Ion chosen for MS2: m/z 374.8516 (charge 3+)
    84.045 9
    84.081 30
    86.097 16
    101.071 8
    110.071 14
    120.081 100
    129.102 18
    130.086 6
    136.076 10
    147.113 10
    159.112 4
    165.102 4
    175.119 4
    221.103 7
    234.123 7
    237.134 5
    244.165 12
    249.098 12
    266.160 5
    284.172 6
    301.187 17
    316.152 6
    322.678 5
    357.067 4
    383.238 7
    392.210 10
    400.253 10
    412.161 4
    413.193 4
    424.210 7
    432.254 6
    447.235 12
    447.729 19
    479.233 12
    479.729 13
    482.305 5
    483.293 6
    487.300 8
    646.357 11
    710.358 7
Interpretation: FQHYM[+15.9949]VGPK
Certainty: confident, 99%
Molecular formula: C52H75N13O13S | Matched intensity: 66% | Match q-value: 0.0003 | Protein match: Indolethylamine N-methyltransferase (Inmt, P40936) | Protein's organism: Mus musculus | Observed mass: 1121.533 Da | Residues whose order the peaks leave open: F1-Q2, Y4-M5
Peak identities: 84.045 [Imm-Q-17] | 84.081 [Imm-K-17] | 101.071 [Imm-Q] | 110.071 [Imm-H] | 120.081 [Imm-F] | 129.102 [y(1)-18] | 130.086 [y(1)-17] | 136.076 [Imm-Y] | 147.113 [y(1)] | 244.165 [y(2)] | 301.187 [y(3)] | 392.210 [y(7)-64(2+)] | 400.253 [y(4)] | 413.193 [b(3)] | 424.210 [y(7)(2+)] | 479.729 [y(8)-17(2+)] | 483.293 [y(5)-64] | 646.357 [y(6)-64] | 710.358 [y(6)]

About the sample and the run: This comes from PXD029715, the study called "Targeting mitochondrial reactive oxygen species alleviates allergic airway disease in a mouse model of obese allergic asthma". Species in the dataset: Bos taurus and Mus musculus. The study tests whether targeting mitochondrial reactive oxygen species with MitoQuinone alleviates house dust mite induced allergic airway disease in lean (low-fat diet) and obese (high-fat diet) mice. Lung lysates were enriched for cysteine-sulfenylated proteins to profile the airway oxidome across the PBS, HDM and HDM plus MitoQ groups in each diet. Conditions of this sample: material: lung tissue; extract: DCP-Bio1 pull-down of cysteine-sulfenylated proteins. The protein sample was treated with trypsin for digestion. Which instrument? Q Exactive Plus.